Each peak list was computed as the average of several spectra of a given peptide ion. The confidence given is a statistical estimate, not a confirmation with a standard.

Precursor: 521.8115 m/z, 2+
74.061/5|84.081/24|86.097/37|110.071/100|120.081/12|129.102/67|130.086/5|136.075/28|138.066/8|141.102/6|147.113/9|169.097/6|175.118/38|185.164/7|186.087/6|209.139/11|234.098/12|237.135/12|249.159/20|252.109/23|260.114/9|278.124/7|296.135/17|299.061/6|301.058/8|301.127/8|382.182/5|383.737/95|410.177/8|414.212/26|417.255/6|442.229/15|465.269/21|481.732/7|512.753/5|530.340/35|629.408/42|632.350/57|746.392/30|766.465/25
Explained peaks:
84.081,imm(K-NH3)
86.097,imm(L/I)
110.071,imm(H)
136.075,imm(Y)
175.118,y1
209.139,int HV-CO
237.135,int HV
249.159,a2
301.127,int YH
383.737,y6++
414.212,b3
417.255,y3
465.269,y7++
530.340,y4
629.408,y5
766.465,y6
Shortlist:
1. LYHVLNKR (0.99)
Explained intensity: 61%
Backbone bonds with an ion: 6 of 7
Protein: Disulfide-bond oxidoreductase YfcG (yfcG, P77526)
Protein's organism: Escherichia coli

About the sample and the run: The origin of the sample is Escherichia coli. How were the ions fragmented? By HCD.